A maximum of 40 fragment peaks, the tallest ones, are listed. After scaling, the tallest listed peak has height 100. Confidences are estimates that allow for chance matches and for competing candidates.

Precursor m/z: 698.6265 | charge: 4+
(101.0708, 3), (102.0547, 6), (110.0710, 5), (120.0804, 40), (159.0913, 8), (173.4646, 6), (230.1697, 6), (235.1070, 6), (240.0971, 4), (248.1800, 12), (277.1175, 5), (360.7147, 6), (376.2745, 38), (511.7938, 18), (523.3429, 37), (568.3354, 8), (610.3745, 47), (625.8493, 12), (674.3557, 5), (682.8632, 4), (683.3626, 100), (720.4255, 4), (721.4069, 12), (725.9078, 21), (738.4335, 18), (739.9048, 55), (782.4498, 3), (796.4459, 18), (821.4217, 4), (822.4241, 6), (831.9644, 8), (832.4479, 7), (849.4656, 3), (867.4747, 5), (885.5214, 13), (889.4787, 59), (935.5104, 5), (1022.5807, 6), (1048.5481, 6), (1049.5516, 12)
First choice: [TMT6plex]-ISVGLE[Carbamidomethyl]HIDDIIADFEQSFK[TMT6plex]
Confidence: 65%
Neutral mass: 2790.477 Da
Fragment assignments:
  683.3626 b10^2
  889.4787 b14^2
  739.9048 b11^2
  610.3745 y3
  120.0804 Imm-F
  376.2745 y1
  523.3429 y2
  511.7938 b7^2
  796.4459 b12^2
  738.4335 y4
  885.5214 b6
  721.4069 y4-NH3
  625.8493 b9^2
  831.9644 b13^2
  568.3354 b8^2
  360.7147 y4-H2O^2
  1022.5807 b7
  102.0547 Imm-E
  235.1070 internal SF
  230.1697 tag ion
  674.3557 b10-H2O^2
  110.0710 Imm-H
  867.4747 y5
  277.1175 internal FE
  720.4255 y4-H2O
  101.0708 Imm-Q
  849.4656 y5-H2O

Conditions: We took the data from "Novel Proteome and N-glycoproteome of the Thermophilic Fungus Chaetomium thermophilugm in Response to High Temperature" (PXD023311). Organism(s): Thermochaetoides thermophila. Sample conditions: strain: CGMCC 3.17990; material: mycelium; medium: CCM medium; time: 3 days growth; temperature: 30, 50 and 55 °C mixed in one TMT set; fraction: 3. Proteins were digested with trypsin. Instrument used: Q Exactive Plus. Fragmentation used: HCD.